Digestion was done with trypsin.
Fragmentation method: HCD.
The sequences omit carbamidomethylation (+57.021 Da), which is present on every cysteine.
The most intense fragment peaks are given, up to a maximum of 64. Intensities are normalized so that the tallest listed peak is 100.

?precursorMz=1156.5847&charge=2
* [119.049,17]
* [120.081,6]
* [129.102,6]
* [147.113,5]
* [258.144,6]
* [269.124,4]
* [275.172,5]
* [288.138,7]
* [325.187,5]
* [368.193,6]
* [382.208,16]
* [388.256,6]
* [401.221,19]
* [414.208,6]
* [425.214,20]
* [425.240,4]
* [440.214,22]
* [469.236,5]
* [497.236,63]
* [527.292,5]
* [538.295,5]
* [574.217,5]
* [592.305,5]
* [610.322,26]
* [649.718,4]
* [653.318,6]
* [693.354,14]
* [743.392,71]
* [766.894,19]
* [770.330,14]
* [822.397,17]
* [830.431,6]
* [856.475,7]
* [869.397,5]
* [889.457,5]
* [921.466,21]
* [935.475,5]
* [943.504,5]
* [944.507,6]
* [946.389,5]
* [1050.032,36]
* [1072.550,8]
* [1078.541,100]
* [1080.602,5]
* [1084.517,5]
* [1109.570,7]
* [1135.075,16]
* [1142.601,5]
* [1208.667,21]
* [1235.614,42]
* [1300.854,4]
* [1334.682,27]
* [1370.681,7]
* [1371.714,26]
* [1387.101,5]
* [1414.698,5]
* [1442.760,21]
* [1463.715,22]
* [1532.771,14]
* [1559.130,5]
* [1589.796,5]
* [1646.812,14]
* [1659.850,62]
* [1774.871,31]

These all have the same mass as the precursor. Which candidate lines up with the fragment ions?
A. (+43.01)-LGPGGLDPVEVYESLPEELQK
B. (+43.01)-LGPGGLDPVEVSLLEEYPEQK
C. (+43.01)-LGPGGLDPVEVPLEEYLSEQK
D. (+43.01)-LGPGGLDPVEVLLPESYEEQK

A fits best.

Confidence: very high
Ions assigned: 129.10 a1 | 147.11 y1 | 258.14 y2-NH3 | 269.12 GPGG internal | 275.17 y2 | 325.19 PGGL internal | 368.19 b4 | 388.26 y3 | 425.21 b5 | 425.24 LDPV internal | 440.21 PGGLD internal | 538.30 b6 | 653.32 b7 | 743.39 y6 | 830.43 y14^2+ | 856.48 y7 | 935.48 y16-H2O^2+ | 943.50 y8 | 1050.03 y19^2+ | 1072.55 y9 | 1078.54 y20^2+ | 1235.61 y10 | 1334.68 y11 | 1463.72 y12 | 1659.85 y14 | 1774.87 y15